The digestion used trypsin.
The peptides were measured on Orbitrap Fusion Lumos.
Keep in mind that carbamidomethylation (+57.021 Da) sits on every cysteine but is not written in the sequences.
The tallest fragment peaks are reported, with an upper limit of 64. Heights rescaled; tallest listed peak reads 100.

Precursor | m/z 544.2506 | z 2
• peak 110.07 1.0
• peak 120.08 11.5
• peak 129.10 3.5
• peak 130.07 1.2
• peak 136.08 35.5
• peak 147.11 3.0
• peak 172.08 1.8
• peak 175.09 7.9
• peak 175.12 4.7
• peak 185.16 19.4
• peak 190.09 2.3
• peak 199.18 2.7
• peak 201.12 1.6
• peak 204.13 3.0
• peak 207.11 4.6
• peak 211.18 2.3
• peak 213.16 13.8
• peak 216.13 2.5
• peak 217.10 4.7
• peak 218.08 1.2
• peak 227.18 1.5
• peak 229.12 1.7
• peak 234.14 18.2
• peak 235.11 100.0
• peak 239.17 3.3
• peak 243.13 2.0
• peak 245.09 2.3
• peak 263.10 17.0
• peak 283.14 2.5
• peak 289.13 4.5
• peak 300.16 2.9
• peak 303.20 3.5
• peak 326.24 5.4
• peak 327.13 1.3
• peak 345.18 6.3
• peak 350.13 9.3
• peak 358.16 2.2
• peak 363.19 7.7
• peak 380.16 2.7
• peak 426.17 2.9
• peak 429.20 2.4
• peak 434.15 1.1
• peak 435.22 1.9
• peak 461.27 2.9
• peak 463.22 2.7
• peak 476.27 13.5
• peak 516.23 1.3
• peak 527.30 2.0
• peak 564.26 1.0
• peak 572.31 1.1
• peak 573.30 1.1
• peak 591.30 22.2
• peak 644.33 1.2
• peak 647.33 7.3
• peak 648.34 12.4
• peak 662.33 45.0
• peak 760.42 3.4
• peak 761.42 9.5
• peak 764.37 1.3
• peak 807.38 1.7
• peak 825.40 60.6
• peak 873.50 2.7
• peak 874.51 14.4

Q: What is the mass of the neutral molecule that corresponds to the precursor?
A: 1086.487 Da, found by subtracting 1.00728 from the m/z and multiplying the difference by 2.

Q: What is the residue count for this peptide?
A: 9 residues.

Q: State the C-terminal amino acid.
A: K, that is, lysine.

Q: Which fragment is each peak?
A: 120.08 imm. F, 129.10 y1-H2O, 136.08 imm. Y, 147.11 y1, 201.12 DL-CO internal, 216.13 y2-H2O, 229.12 DL internal, 234.14 y2, 235.11 a2, 243.13 LE internal, 245.09 b2-H2O, 263.10 b2, 300.16 ADL internal, 345.18 y3-H2O, 350.13 YAD internal, 358.16 DLE internal, 363.19 y3, 426.17 b3, 429.20 ADLE internal, 463.22 YADL internal, 476.27 y4, 591.30 y5, 644.33 y6-H2O, 662.33 y6, 825.40 y7

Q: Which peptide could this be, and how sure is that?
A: DFYADLESK, confident

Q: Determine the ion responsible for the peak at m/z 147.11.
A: Identity of m/z 147.11: y1 - the last residue (K), charge 1+.

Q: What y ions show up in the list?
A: y1, y2, y3, y4, y5, y6 and y7.

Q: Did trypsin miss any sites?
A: There are none.